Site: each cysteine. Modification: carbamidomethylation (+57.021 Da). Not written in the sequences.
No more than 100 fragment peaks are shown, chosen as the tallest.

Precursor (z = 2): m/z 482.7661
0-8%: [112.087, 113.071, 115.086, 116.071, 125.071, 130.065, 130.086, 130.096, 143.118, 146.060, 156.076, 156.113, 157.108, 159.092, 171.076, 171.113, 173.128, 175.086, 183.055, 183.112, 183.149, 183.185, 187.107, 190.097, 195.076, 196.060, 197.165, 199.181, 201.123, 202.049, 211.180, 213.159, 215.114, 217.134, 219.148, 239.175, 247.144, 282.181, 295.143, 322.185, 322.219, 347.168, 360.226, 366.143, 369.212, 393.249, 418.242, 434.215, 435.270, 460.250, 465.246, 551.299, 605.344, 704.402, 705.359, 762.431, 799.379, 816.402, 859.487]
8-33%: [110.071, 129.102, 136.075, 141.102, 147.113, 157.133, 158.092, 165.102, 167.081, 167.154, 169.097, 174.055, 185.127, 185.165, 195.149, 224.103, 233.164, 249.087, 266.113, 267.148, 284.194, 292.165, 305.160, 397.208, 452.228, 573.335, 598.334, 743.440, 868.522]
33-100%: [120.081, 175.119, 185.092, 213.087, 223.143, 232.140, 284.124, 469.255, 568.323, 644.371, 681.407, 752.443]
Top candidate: DPALVFFR
Match confidence: 99%
Modified residues: none
Formula: C47H69N11O11
Calculated monoisotopic mass: 963.5178 Da
Precursor mass error: -0.2 ppm
Bond coverage: 6 of 7
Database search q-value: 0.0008
Neutral mass: 963.518 Da
Order not fixed by the main ion series: D1-P2
Fragment annotation: 112.09 is immonium R-NH3; 120.08 is immonium F; 141.10 is PA-CO internal; 157.11 is y1-H2O; 157.13 is AL-CO internal; 158.09 is y1-NH3; 169.10 is PA internal; 175.12 is y1; 185.09 is a2; 185.13 is AL internal; 185.17 is LV-CO internal; 195.08 is b2-H2O; 213.09 is b2; 213.16 is LV internal; 219.15 is VF-CO internal; 247.14 is VF internal; 266.11 is b3-H2O; 267.15 is FF-CO internal; 282.18 is PAL internal; 284.12 is b3; 284.19 is ALV internal; 295.14 is FF internal; 305.16 is y2-NH3; 322.19 is y2; 360.23 is LVF internal; 369.21 is a4; 397.21 is b4; 452.23 is y3-NH3; 469.26 is y3; 551.30 is y4-NH3; 568.32 is y4; 681.41 is y5; 752.44 is y6

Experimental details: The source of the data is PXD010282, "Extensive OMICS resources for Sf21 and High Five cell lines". Organisms in this study: Spodoptera frugiperda and Trichoplusia ni. Conditions of this sample: strain: Sf21; material: cells; extract: tryptic peptides, high pH reversed-phase prefractionated; method: MaxQuant Andromeda peak list, HCD FTMS. Enzyme used for proteolysis: trypsin. Fragment peaks have been charge-reduced to 1+ wherever their charge could be determined.